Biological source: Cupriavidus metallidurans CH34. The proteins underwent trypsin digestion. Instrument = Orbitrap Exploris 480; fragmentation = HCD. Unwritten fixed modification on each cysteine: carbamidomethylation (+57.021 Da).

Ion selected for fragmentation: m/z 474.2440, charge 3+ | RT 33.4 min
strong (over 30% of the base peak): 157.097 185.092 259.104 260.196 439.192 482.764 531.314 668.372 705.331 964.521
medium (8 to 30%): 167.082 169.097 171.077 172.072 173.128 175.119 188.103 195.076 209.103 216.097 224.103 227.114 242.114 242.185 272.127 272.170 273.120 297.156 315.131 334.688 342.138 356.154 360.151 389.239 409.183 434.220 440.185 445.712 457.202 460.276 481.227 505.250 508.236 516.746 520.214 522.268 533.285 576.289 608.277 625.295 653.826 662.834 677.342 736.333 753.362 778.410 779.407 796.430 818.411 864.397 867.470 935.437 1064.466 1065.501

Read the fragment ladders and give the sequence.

Precursor (3+) at m/z 474.2440: neutral mass 1419.710 Da.

We read the y series from the C-terminus, starting from water plus a proton (19.018):
y2 260.196: +241.178 = a mass that would fit K + L/I
y3 389.239: +129.043 = E
y4 460.276: +71.037 = A
y5 531.314: +71.038 = A
y6 668.372: +137.058 = H
y7 796.430: +128.058 = Q
y8 867.470: +71.040 = A
y9 964.521: +97.051 = P
Between the last y ion and the whole peptide (MH+): 456.20 = an unassigned stretch

The b ions, taken from the N-terminus, build up from a proton (1.007):
b2 185.092: +184.085 = a mass that would fit P + S
b3 242.114: +57.022 = G
b4 356.154: +114.040 = N
b5 457.202: +101.048 = T
b7 625.295: +168.093 = a mass that would fit A + P

Sequence with mass gaps: <184.085>GNTPAQHAAE<241.178>.

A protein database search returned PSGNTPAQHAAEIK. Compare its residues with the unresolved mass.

PS weighs 184.085, for the gap of 184.085.
IK weighs 241.179, for the gap of 241.178.
Peptide mass: 1419.711 Da (calculated).

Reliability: very strong, 99%
Annotation:
260.196 y2
389.239 y3
460.276 y4
531.314 y5
668.372 y6
334.688 y6++
796.430 y7
867.470 y8
964.521 y9
482.764 y9++
533.285 y10++
185.092 b2
242.114 b3
356.154 b4
457.202 b5
625.295 b7
445.712 b9++
481.227 b10++
516.746 b11++
242.185 y2-H2O
779.407 y7-NH3
653.826 y13-NH3++
167.082 b2-H2O
224.103 b3-H2O
439.192 b5-H2O
736.333 b8-NH3
508.236 b11-NH3++
157.097 a2
169.097 internal PA
172.072 internal GN
188.103 internal NT-CO
209.103 internal HA
216.097 internal NT
259.104 internal SGN
273.120 internal GNT
297.156 internal PAQ
360.151 internal SGNT
409.183 internal HAAE
505.250 internal PAQHA
576.289 internal PAQHAA